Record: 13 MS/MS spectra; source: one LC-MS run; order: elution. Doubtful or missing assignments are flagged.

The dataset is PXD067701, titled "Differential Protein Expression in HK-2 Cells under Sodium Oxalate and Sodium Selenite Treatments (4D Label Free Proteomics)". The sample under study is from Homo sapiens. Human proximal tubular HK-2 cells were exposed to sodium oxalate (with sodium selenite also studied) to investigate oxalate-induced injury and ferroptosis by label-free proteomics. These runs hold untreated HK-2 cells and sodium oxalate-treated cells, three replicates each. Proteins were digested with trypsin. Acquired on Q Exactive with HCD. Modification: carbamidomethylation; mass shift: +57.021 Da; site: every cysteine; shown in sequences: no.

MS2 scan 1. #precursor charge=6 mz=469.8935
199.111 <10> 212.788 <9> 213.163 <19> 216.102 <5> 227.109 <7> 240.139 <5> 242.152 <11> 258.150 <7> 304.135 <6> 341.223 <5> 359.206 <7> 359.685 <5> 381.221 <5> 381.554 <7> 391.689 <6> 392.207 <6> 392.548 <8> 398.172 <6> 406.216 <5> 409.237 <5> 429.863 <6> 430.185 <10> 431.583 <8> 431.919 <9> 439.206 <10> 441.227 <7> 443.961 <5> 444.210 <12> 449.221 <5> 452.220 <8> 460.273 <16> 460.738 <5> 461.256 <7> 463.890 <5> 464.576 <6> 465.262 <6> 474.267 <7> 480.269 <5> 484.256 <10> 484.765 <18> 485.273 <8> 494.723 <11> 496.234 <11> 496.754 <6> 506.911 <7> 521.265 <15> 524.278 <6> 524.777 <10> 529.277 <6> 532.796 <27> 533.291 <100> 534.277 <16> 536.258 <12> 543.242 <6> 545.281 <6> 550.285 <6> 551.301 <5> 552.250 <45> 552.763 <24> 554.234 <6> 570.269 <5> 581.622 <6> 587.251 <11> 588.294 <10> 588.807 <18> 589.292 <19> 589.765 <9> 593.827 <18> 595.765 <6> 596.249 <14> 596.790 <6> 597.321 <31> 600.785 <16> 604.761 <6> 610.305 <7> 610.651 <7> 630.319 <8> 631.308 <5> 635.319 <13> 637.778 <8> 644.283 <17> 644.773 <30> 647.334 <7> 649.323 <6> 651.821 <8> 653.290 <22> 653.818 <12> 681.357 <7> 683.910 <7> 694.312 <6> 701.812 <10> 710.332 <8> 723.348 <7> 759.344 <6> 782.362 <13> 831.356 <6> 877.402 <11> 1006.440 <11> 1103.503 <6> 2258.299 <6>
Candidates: {"VIQWCTHHKDDPPPPEDDENKEK": 0.90}
Neutral mass: 2813.317 Da
Fragment annotation:
647.334 y5
877.402 y7
439.206 y7^2
1006.440 y8
1103.503 y9
552.250 y9^2
600.785 y10^2
213.163 b2
341.223 b3
258.150 y2-18
630.319 y5-17
494.723 y8-18^2
543.242 y9-18^2

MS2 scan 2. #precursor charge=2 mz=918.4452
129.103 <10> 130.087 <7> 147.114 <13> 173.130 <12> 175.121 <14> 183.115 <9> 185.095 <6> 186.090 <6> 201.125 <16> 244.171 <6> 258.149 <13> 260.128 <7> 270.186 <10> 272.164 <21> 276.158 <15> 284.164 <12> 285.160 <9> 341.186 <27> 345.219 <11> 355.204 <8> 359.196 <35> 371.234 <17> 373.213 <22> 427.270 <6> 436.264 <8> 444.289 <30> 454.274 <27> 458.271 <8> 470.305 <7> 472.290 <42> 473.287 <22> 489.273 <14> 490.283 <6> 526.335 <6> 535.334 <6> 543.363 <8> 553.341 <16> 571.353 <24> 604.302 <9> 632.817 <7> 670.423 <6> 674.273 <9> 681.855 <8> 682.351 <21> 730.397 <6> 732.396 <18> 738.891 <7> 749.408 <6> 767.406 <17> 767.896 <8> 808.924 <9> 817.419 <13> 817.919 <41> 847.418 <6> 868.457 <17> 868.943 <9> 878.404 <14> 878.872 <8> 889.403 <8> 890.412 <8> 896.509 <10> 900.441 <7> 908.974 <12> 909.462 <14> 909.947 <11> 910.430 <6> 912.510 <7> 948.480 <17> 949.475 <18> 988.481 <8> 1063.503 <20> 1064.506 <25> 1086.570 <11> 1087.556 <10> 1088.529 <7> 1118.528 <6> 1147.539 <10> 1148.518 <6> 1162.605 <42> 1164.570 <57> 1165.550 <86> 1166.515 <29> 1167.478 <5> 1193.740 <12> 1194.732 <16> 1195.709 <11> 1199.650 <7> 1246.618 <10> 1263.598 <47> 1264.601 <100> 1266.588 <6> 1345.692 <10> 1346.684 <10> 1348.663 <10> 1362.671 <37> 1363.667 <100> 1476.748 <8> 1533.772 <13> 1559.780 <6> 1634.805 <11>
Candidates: {"KLEVAM[+15.9949]EEEGLADEEK": 0.90}
Neutral mass: 1834.876 Da
Fragment annotation:
147.114 y1
276.158 y2
890.412 y8
1148.518 y10
371.234 b3
470.305 b4
817.419 b7
129.103 y1-18
130.087 y1-17
258.149 y2-18
909.947 prec-17^2

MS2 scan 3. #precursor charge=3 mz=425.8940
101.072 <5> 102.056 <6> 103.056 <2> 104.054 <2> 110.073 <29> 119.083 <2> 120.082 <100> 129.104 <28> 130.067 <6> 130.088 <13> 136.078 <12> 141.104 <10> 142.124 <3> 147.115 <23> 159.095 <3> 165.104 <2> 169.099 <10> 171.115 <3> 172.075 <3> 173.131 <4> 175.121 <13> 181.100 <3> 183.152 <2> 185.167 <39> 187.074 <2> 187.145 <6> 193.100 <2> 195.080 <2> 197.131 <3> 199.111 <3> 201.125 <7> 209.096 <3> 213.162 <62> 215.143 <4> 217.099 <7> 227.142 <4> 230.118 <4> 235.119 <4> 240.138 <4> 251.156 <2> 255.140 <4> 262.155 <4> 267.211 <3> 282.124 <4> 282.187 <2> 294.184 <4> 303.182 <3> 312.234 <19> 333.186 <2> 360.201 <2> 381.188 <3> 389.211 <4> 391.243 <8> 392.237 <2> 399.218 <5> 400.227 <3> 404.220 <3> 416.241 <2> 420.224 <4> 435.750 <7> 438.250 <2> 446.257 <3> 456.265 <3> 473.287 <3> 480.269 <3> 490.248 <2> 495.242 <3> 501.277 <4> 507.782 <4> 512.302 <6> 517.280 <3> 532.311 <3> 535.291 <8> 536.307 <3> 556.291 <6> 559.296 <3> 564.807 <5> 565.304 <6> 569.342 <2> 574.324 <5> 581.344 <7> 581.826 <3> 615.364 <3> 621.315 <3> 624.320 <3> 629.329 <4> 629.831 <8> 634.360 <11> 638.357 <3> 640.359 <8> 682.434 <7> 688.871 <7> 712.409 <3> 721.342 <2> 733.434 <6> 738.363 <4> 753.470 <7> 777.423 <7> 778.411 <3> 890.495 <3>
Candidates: {"FNGSHVVGSPFK": 0.98}
Neutral mass: 1274.660 Da
Fragment annotation:
147.115 y1
294.184 y2
391.243 y3
535.291 y5
634.360 y6
733.434 y7
435.750 y8^2
507.782 y10^2
564.807 y11^2
129.104 y1-18
130.088 y1-17
517.280 y5-18
556.291 y11-17^2
282.124 int. GSH
110.073 Imm-H
120.082 Imm-F
565.304 y11^2 iso1

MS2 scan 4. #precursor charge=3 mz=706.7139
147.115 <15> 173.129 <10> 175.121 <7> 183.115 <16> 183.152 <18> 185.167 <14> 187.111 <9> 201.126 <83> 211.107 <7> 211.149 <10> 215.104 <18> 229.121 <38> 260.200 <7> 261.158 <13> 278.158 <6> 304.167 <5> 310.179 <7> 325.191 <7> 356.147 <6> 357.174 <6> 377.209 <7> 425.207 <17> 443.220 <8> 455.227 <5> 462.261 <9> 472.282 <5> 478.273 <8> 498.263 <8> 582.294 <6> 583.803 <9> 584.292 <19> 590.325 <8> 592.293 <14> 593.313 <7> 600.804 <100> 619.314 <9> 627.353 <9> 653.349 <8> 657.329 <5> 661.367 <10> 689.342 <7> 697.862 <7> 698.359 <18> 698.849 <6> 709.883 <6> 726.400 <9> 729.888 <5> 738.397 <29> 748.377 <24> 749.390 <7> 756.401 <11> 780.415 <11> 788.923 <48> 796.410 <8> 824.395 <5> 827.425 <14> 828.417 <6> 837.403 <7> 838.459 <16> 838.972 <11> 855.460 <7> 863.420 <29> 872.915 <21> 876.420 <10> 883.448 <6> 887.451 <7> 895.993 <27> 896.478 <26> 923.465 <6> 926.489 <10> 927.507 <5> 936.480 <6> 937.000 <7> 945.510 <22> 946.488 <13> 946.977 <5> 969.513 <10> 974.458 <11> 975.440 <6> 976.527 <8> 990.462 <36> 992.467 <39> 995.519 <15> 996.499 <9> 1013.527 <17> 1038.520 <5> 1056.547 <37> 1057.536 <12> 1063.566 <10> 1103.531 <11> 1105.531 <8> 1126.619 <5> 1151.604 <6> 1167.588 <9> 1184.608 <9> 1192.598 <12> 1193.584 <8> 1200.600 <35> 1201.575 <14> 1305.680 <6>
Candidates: {"EVVDVTGLNQSHLSQHLNK": 0.99}
Neutral mass: 2117.120 Da
Fragment annotation:
147.115 y1
261.158 y2
726.400 y6
1063.566 y9
1305.680 y11
653.349 y11^2
709.883 y12^2
738.397 y13^2
788.923 y14^2
838.459 y15^2
945.510 y17^2
229.121 b2
443.220 b4
729.888 y13-17^2
780.415 y14-17^2
887.451 y16-17^2
937.000 y17-17^2
211.107 b2-18
310.179 b3-18
425.207 b4-18
1038.520 b10-17
201.126 a2
Probably mixed in: LKTEPEEVSIEDSAQSDLK, 3+, precursor 706.70. Ions: y2 260.200, y4 462.261, b4 472.282, y5 590.325, b7 827.425, y8 863.420, b8 926.489, y9 992.467, b9 1013.527, b10 1126.619

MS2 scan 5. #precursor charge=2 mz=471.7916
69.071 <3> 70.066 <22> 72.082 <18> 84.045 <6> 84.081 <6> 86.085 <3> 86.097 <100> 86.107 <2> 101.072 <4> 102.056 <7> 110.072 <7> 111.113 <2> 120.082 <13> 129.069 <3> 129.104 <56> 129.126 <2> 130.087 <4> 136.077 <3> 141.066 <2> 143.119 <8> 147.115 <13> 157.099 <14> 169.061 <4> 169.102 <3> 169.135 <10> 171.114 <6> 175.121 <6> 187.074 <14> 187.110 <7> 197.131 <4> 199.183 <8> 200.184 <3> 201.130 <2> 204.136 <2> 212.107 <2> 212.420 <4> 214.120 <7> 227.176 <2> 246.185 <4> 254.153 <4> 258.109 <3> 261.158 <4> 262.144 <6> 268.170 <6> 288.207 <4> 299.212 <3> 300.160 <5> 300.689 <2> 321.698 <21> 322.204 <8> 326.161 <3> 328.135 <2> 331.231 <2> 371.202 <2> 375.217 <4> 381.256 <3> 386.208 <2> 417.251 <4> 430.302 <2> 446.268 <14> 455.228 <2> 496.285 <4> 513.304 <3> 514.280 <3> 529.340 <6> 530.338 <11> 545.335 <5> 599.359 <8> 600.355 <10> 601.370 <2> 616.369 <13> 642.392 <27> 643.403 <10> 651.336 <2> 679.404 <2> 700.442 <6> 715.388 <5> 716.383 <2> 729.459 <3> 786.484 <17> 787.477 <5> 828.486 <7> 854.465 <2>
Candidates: {"GVGLGEALVK": 0.80}
Neutral mass: 941.569 Da
Fragment annotation:
147.115 y1
246.185 y2
430.302 y4
616.369 y6
729.459 y7
786.484 y8
157.099 b2
214.120 b3
130.087 y1-17
129.104 a2
258.109 int. GEA
300.160 int. LGE
72.082 Imm-V
84.045 Imm-E-18
84.081 Imm-K-17
86.097 Imm-L/I
102.056 Imm-E

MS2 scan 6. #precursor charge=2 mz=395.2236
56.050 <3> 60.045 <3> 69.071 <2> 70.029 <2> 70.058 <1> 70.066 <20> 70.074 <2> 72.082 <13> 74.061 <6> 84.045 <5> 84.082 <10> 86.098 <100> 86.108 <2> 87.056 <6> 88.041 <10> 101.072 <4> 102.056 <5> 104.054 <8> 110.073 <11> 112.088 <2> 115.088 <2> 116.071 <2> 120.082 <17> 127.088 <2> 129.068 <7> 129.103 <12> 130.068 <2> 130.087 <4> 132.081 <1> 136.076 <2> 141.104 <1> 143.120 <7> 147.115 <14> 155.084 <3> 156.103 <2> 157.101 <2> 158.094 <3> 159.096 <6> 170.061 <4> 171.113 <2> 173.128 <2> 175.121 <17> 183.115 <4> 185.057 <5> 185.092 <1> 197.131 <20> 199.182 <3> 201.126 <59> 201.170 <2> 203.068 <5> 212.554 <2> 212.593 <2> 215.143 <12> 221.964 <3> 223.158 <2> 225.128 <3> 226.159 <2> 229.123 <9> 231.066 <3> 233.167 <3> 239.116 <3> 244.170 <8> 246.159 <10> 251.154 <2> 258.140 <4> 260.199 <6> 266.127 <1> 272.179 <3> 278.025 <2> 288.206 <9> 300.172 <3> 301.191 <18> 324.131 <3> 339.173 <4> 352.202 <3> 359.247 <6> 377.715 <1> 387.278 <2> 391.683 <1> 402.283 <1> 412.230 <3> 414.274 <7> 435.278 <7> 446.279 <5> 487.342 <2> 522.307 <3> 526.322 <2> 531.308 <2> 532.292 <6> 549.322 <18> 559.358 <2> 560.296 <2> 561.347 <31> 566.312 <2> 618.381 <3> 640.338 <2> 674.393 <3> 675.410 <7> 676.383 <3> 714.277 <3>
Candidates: not identified
Neutral mass: 788.433 Da

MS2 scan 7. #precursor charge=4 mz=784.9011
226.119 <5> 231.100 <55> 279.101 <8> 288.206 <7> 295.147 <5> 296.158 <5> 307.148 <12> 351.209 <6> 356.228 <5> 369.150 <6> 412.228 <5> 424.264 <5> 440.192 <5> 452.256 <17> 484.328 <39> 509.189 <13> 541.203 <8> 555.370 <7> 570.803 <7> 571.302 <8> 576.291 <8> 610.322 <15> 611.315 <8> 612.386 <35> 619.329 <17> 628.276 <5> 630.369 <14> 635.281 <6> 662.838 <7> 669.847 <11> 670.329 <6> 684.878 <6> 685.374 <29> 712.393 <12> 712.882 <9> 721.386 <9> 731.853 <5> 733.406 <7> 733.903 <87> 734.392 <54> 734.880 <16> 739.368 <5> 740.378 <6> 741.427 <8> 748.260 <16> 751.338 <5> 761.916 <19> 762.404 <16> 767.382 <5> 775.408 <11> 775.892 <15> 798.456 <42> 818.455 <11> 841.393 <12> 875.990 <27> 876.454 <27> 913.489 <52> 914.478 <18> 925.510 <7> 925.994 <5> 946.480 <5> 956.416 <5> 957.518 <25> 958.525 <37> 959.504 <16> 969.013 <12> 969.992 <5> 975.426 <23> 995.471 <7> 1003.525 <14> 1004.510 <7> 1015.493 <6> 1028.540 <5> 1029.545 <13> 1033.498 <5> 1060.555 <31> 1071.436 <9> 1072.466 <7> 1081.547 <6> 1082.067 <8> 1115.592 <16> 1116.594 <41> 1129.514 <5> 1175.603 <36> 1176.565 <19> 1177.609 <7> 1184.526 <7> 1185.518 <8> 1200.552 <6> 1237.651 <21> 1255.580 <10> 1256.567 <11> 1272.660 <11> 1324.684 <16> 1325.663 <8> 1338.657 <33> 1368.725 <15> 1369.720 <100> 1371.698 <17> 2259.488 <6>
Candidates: {"VKPSNSSCDPGASVDIVVSPHGGLTVSAQDR": 0.90}
Neutral mass: 3135.575 Da
Fragment annotation:
946.480 y9
1003.525 y10
570.803 y11^2
1237.651 y12
619.329 y12^2
1324.684 y13
662.838 y13^2
761.916 y15^2
818.455 y16^2
925.510 y18^2
969.013 y19^2
1004.510 y20^2
1081.547 y22^2
721.386 y22^3
975.426 b9
1072.466 b10
1129.514 b11
1200.552 b12
751.338 b15^2
610.322 y12-18^2
635.281 b13-18^2
571.302 y11^2 iso1
Probably mixed in: TPPGVSAPTEPLLCK, 2+, precursor 783.92. Ions: y2 307.148, b5 452.256, y5 630.369, y8 957.518, y10 1115.592, y13 1368.725

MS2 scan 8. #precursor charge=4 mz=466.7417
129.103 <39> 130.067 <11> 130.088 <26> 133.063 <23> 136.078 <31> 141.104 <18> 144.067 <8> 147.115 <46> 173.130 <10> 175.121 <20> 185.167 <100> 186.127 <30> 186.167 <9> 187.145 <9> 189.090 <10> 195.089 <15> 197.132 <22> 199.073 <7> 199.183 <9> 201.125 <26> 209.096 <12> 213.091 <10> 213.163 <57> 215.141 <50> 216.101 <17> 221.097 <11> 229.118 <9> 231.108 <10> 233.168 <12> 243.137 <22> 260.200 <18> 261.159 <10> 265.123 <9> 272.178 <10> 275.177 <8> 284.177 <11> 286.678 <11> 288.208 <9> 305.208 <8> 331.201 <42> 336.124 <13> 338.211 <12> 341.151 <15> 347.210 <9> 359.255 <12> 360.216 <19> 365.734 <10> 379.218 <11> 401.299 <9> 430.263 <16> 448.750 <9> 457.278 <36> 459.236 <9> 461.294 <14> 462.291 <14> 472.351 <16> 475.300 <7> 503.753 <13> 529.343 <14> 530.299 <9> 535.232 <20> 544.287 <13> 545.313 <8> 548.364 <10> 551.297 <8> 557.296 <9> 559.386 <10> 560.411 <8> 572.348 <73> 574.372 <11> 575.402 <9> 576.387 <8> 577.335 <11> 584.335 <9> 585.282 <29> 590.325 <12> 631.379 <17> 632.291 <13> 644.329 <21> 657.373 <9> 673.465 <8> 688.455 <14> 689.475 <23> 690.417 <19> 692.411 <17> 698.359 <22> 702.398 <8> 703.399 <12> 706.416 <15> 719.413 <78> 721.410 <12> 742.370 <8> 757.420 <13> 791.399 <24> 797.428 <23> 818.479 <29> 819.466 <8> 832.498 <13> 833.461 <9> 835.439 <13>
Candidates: {"GHPQDPLLSQFSAMAHK": 0.90}
Neutral mass: 1862.938 Da
Fragment annotation:
147.115 y1
284.177 y2
557.296 y5
644.329 y6
791.399 y7
503.753 y9^2
835.439 y15^2
195.089 b2
535.232 b5
632.291 b6
129.103 y1-18
130.088 y1-17

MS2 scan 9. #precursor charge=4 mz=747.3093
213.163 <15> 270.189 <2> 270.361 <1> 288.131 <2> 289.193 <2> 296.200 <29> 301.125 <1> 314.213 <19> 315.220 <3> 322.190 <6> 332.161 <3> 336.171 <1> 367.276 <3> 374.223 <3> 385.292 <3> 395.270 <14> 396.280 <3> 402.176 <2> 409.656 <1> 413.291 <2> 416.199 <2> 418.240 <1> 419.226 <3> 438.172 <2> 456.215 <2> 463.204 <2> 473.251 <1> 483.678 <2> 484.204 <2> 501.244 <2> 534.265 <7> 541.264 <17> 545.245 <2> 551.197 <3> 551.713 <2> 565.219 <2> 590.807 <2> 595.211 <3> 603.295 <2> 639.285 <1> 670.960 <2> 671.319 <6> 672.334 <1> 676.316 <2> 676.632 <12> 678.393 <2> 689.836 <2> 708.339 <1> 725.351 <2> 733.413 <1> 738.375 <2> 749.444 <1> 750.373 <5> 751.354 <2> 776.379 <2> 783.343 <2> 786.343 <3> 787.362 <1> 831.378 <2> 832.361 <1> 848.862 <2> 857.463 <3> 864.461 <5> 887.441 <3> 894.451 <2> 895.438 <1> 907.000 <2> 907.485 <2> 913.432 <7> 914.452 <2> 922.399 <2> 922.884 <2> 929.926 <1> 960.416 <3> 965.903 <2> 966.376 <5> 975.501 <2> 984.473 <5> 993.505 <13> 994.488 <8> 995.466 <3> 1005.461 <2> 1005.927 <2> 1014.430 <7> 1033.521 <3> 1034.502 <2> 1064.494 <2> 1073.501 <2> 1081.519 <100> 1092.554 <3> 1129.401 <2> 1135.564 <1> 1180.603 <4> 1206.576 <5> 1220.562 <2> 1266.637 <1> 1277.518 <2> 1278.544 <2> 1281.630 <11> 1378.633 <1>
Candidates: {"HHCCPGCGYFCTAGTFLECHPDFR": 0.90}
Neutral mass: 2985.208 Da
Fragment annotation:
322.190 y2
534.265 y4
671.319 y5
336.171 y5^2
831.378 y6
960.416 y7
1073.501 y8
1220.562 y9
1378.633 y11
725.351 y12^2
1129.401 b9

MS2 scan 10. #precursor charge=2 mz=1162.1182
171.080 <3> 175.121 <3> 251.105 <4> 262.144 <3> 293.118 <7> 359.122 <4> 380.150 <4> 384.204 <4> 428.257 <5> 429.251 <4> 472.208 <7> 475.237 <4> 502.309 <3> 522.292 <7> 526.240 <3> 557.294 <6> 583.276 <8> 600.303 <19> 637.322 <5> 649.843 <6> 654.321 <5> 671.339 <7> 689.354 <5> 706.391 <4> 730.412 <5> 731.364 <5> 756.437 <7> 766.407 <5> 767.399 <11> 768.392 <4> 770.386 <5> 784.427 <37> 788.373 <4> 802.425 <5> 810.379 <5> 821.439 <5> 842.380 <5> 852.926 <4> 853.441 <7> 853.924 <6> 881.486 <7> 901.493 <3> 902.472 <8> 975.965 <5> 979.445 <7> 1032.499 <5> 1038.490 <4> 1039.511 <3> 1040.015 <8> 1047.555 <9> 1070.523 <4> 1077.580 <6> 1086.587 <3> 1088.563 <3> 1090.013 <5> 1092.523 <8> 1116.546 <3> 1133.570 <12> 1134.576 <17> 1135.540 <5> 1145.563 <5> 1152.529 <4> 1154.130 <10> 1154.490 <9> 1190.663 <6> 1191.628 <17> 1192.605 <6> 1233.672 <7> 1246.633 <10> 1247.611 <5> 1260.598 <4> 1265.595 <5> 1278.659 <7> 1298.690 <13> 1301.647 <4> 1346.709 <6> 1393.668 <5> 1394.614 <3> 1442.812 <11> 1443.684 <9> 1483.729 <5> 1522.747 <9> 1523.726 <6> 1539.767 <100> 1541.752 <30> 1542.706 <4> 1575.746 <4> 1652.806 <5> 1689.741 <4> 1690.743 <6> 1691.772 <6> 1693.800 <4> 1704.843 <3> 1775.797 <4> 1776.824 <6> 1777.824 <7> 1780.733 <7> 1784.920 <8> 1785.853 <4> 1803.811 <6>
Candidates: {"ALKDENLPPVICQDVENLQK": 0.90}
Neutral mass: 2322.222 Da
Fragment annotation:
730.412 y6
1246.633 y10
1539.767 y13
770.386 y13^2
428.257 b4
557.294 b5
671.339 b6
784.427 b7
881.486 b8
1077.580 b10
1190.663 b11
1522.747 y13-17
654.321 b6-17
766.407 b7-18
767.399 b7-17
731.364 b13-17^2
359.122 int. DEN
472.208 int. DENL

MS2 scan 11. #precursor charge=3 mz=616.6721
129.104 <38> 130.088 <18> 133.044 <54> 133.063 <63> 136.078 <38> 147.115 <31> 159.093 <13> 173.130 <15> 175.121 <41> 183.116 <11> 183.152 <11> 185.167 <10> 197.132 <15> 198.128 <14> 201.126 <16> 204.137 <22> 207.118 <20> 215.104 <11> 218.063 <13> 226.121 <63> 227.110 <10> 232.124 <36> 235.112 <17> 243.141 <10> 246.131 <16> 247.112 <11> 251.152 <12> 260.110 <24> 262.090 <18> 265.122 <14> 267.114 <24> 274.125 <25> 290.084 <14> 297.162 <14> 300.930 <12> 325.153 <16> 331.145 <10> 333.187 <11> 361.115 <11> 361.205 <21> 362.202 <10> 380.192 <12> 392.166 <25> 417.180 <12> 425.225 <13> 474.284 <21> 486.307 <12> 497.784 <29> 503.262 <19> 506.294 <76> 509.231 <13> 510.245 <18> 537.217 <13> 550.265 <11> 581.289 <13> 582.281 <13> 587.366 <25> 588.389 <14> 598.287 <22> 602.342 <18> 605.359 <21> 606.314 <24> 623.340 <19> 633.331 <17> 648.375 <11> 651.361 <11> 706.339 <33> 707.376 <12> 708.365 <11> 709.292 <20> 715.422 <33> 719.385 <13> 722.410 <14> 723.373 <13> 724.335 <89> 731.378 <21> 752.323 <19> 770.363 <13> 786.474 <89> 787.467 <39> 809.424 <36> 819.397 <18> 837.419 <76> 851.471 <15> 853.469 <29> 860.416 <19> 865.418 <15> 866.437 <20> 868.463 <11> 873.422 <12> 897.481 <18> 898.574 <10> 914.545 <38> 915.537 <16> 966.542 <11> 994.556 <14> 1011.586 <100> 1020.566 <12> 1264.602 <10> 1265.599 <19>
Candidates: {"HEIEGTGLPQAQLLWR": 0.99}
Neutral mass: 1846.994 Da
Fragment annotation:
175.121 y1
361.205 y2
474.284 y3
587.366 y4
715.422 y5
786.474 y6
914.545 y7
1011.586 y8
506.294 y8^2
267.114 b2
380.192 b3
509.231 b4
724.335 b7
837.419 b8
897.481 y7-17
994.556 y8-17
497.784 y8-17^2
325.153 b6-18^2
819.397 b8-18
809.424 a8
159.093 Imm-W
Probably mixed in: CGILHPGEDFLCLEGK, 3+, precursor 615.64. Ions: y1 147.115, y2 204.137, b2 218.063, b3 331.145, b5 581.289, y6 719.385, y11 1264.602

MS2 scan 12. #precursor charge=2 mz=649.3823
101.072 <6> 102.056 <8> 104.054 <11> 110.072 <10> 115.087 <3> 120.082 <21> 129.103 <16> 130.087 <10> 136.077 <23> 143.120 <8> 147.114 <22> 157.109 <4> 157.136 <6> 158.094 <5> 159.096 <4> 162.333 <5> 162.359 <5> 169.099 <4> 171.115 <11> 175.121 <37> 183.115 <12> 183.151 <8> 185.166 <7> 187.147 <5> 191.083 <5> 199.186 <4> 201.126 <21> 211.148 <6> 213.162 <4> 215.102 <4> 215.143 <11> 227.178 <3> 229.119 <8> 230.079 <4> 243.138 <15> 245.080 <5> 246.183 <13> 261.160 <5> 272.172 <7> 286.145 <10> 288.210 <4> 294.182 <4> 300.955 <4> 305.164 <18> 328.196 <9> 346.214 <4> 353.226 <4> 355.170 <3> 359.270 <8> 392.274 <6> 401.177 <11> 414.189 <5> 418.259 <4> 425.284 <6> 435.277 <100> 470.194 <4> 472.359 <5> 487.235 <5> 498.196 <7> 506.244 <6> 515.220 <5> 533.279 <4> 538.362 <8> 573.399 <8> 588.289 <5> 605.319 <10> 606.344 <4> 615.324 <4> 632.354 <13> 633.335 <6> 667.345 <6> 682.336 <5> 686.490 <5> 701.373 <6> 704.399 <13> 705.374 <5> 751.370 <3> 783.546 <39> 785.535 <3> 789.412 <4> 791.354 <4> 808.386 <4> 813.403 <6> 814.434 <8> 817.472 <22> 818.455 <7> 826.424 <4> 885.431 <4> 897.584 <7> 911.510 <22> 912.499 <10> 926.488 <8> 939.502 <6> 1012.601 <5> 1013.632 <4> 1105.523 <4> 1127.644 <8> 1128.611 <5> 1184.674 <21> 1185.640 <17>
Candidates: no peptide assigned
Neutral mass: 1296.750 Da

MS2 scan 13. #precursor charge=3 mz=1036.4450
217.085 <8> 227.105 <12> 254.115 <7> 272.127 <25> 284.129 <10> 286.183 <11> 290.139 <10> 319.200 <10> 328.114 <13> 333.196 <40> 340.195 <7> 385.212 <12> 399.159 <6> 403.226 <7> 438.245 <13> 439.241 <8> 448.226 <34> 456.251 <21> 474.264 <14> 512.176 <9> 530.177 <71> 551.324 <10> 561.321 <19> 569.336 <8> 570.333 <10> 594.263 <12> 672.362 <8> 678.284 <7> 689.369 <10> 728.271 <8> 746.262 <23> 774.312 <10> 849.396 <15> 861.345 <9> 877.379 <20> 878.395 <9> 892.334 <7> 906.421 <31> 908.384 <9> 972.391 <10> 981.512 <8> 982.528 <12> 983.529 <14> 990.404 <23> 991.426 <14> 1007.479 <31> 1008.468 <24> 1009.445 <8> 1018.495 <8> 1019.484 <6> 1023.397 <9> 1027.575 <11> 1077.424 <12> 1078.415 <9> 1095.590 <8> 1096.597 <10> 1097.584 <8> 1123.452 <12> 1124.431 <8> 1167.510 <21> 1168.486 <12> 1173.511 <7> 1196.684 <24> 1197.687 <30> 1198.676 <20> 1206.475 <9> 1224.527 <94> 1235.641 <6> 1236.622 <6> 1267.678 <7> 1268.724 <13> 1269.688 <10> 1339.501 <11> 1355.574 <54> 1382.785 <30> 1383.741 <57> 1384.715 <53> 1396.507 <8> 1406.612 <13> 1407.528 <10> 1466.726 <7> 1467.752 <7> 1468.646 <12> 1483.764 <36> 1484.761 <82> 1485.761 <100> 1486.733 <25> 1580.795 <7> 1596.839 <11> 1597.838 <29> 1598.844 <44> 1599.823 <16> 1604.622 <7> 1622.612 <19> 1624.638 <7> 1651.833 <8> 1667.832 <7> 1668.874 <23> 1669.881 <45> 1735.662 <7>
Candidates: no peptide assigned
Neutral mass: 3106.313 Da